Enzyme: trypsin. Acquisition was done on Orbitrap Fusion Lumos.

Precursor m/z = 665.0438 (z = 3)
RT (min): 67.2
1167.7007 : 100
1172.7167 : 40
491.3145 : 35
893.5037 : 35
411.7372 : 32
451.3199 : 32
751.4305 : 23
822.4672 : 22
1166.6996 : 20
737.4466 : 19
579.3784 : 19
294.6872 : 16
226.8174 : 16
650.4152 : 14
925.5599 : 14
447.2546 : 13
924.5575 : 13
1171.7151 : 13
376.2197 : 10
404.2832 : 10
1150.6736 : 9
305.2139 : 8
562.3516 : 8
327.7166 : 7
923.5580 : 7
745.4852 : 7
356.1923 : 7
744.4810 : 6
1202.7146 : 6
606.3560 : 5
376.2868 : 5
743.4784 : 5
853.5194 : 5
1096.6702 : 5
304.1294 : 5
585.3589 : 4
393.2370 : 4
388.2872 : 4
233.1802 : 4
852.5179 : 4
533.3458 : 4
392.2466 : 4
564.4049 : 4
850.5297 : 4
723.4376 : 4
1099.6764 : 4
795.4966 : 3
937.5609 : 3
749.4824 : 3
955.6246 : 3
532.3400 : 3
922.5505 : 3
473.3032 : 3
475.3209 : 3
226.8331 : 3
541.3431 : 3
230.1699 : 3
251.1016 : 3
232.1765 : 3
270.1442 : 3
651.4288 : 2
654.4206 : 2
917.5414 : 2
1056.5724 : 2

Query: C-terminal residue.
That is lysine (K).

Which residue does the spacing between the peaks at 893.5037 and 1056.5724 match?
For a gap of 163.0687, the match is tyrosine (Y), with residue mass 163.0633.

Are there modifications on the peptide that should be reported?
Yes. Mods: a TMTpro tag on the N-terminus and a TMTpro tag on K13.

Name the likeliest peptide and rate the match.
(tmtpro)-SVPYAAYSLSAQK(tmtpro) (99%)

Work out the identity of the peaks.
cleaved tag 305.21
b1+ 392.25
y1+ 451.32
b2-H2O+ 473.30
b2+ 491.31
y2-NH3+ 562.35
y2+ 579.38
y3+ 650.42
a4+ 723.44
y4+ 737.45
b4+ 751.43
b5+ 822.47
y5+ 850.53
b6+ 893.50
y6+ 937.56
b7+ 1056.57

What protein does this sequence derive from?
Peptidase S74 domain-containing protein (Bd2088, Q6MLC4), residues 152 to 164.

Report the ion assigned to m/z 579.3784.
m/z 579.3784 is y2+: the last 2 residues (QK), charge 1+.